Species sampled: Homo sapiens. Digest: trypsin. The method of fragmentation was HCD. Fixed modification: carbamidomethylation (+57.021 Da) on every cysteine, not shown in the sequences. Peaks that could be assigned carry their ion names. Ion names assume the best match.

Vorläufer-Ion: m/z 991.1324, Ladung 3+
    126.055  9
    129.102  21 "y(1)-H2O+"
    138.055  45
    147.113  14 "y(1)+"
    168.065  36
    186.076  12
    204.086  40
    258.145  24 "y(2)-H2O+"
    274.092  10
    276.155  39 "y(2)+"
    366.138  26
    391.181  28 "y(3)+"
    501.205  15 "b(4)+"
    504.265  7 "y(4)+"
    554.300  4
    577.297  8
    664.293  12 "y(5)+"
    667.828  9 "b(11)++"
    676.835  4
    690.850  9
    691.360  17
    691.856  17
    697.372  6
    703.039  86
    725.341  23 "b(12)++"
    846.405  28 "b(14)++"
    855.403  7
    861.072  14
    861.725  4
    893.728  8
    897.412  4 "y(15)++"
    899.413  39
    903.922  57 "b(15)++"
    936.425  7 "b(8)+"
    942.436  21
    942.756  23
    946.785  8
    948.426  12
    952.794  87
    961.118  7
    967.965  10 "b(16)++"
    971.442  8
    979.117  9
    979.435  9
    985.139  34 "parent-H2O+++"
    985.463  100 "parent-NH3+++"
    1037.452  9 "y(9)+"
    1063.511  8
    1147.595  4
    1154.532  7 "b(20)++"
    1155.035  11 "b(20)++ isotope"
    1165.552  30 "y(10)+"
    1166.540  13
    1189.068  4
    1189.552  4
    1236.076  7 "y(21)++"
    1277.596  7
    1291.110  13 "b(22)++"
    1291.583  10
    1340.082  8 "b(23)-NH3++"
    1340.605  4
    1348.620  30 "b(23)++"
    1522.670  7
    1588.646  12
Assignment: DNRDAQHVLERDLEDKSSAQCIDEK (prob. 0.99)
Chemical formula: C119H195N39O48S
Precursor error: +0.5 ppm
Share of listed intensity explained: 45%
Cleavages seen: 13 of 24
Protein match: Tektin-5 (TEKT5, Q96M29)
Measured neutral mass: 2970.375 Da
Order not shown by the fragments: D1-D4, A5-V8, L9-E10, L13-E14, S17-Q20